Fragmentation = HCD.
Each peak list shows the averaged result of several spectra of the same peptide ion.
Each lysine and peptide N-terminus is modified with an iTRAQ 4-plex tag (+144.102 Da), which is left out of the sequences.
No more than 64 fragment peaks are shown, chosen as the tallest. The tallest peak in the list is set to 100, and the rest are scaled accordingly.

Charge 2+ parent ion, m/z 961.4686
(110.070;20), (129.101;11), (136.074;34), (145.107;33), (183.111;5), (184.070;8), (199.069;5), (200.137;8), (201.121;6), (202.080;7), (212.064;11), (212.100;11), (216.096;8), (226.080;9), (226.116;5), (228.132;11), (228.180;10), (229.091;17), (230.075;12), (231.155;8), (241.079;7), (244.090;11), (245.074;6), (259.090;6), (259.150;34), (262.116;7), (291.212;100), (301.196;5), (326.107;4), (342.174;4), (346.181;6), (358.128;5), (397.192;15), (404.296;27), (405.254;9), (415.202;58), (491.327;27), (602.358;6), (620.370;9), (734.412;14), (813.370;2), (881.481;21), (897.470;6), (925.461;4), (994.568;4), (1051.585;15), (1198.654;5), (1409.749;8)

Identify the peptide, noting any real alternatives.
NSS(+79.97)PNFGIFNESIK
Reliability: near certain, 98%

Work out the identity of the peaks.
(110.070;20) [unassigned], (129.101;11) [unassigned], (136.074;34) [unassigned], (145.107;33) [intact tag], (183.111;5) [internal-SI-H2O], (184.070;8) [unassigned], (199.069;5) [unassigned], (200.137;8) [unassigned], (201.121;6) [internal-SI], (202.080;7) [unassigned], (212.064;11) [unassigned], (212.100;11) [internal-PN], (216.096;8) [internal-NE-CO], (226.080;9) [internal-NE-H2O], (226.116;5) [unassigned], (228.132;11) [unassigned], (228.180;10) [unassigned], (229.091;17) [unassigned], (230.075;12) [unassigned], (231.155;8) [a1], (241.079;7) [unassigned], (244.090;11) [internal-NE], (245.074;6) [unassigned], (259.090;6) [unassigned], (259.150;34) [b1], (262.116;7) [internal-NF], (291.212;100) [y1], (301.196;5) [unassigned], (326.107;4) [unassigned], (342.174;4) [unassigned], (346.181;6) [b2], (358.128;5) [unassigned], (397.192;15) [unassigned], (404.296;27) [y2], (405.254;9) [unassigned], (415.202;58) [b3-H3PO4], (491.327;27) [y3], (602.358;6) [y4-H2O], (620.370;9) [y4], (734.412;14) [y5], (813.370;2) [unassigned], (881.481;21) [y6], (897.470;6) [unassigned], (925.461;4) [unassigned], (994.568;4) [y7], (1051.585;15) [y8], (1198.654;5) [y9], (1409.749;8) [y11]

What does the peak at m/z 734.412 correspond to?
m/z 734.412 is identified as y5, representing the last 5 residues (NESIK), charge 1+.